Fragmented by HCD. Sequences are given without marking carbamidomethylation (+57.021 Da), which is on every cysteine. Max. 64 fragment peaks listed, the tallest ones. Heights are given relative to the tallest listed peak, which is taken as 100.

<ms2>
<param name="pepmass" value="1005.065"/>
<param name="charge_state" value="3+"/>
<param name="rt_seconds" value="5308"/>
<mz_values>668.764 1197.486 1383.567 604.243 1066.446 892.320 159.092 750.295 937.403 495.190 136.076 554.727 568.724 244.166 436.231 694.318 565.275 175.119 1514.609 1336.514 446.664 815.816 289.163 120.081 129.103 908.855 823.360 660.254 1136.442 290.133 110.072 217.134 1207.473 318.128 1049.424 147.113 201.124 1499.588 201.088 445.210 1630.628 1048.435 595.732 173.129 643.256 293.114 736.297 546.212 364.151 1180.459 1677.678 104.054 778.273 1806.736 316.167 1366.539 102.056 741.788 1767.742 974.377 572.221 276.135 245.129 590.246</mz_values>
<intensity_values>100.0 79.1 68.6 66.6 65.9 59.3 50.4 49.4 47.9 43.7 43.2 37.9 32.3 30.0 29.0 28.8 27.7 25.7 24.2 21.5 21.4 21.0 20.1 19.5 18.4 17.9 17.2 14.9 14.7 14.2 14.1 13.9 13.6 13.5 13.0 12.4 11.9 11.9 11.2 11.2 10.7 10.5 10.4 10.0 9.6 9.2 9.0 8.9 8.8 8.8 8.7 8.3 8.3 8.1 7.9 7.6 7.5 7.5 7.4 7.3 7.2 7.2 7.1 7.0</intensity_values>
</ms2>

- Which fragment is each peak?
  y1 +R 175.12, y2 +N 289.16, y3 +F 436.23, y4 +E 565.28, y5 +E 694.32, y6 +E 823.36, y7 +N 937.40, y8 +E 1066.45, y9 +M 1197.49, y10 +W 1383.57, y11 +M 1514.61, y12 +Y 1677.68, y21^2 1366.54, b7 778.27, b8 +N 892.32, b8^2 446.66, b9^2 +P 495.19, b10 +F 1136.44, b10^2 568.72, b11 +A 1207.47, b11^2 604.24, b12 +E 1336.51, b12^2 668.76, b13 +Y 1499.59, b13^2 750.30, b14 +M 1630.63, b14^2 815.82, b15^2 +W 908.86, b16^2 +M 974.38, y8-H2O 1048.44, y8-NH3 1049.42, y9-NH3 1180.46, y9-H2O^2 590.25, b4-H2O^2 201.09, b11-NH3^2 595.73, b12-NH3^2 660.25, b13-NH3^2 741.79, int. PF-CO 217.13, int. PF 245.13, int. MW-CO 290.13, int. EY 293.11, int. PFA 316.17, int. MW 318.13, int. AEY 364.15, int. PFAE 445.21, imm(E) 102.06, imm(M) 104.05, imm(H) 110.07, imm(F) 120.08, imm(Y) 136.08, imm(W) 159.09

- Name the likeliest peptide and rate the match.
  GHSHEDDNPFAEYMWMENEEEFNR
Match probability: 99%
Competing matches: nothing close

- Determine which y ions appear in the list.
  y1, y2, y3, y4, y5, y6, y7, y8, y9, y10, y11, y12 and y21.